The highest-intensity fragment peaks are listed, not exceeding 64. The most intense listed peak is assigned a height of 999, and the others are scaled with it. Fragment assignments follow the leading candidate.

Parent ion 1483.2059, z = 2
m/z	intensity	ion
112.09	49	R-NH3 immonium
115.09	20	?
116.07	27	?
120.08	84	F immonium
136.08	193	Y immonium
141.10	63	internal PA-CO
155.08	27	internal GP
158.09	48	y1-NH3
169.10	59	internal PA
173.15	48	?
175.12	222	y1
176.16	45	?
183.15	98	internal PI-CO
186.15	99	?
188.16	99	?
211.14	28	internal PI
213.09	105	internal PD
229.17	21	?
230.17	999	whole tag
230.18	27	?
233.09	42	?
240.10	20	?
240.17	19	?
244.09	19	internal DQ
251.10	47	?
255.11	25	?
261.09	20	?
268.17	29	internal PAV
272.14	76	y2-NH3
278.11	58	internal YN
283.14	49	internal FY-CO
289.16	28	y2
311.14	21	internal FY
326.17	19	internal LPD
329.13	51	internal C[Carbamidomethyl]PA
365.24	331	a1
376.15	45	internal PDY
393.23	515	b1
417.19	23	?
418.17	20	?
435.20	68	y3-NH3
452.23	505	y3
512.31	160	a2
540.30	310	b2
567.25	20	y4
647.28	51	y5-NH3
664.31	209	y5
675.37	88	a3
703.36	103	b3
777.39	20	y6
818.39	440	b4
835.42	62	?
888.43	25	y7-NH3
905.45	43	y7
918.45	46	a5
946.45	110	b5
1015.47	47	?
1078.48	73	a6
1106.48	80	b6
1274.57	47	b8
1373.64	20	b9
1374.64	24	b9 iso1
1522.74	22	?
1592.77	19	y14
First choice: [TMT6plex]-YFYDQC[Carbamidomethyl]PAVAGYGPIEQLPDYNR (high)
Modifications: a TMT 6/10/11-plex tag on the N-terminus and carbamidomethylation on C6 | Chemical formula: C133[13C]4H194N31[15N]O40S | Precursor mass error: +0.6 ppm | Matched intensity: 89% | Species: Mus musculus | Residues the ladder does not order: P7-A8, A10-E16

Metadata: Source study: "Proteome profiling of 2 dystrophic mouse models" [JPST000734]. Sample organism: Mus musculus. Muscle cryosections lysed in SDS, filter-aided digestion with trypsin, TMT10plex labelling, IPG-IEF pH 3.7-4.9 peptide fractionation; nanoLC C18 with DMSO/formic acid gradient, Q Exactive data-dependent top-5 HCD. Recorded for this sample: strain: C57BL/6 background; material: tibialis anterior muscle; health: mixed: healthy and Duchenne muscular dystrophy models; time: 80 weeks of age; multiplexed genotypes: wild type, mdx, mdx52 (3 mice each); fraction: IEF fraction 17. Proteins were subjected to digestion with trypsin. Instrument = Q Exactive; fragmentation = HCD.